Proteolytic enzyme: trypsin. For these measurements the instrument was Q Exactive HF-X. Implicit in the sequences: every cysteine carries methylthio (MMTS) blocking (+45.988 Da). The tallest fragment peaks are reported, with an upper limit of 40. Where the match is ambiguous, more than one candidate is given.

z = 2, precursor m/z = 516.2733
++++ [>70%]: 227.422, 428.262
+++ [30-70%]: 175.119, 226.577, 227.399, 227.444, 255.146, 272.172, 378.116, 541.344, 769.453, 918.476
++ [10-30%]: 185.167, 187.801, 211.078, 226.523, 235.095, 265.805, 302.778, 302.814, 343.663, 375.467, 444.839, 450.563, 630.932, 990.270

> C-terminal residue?
R (arginine).

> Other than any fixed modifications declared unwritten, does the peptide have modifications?
The answer is no.

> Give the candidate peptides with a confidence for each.
LCDLLGVPR (99%)

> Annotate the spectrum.
175.119 [y1], 235.095 [a2], 255.146 [y2-NH3], 272.172 [y2], 378.116 [b3], 428.262 [y4], 541.344 [y5], 769.453 [y7]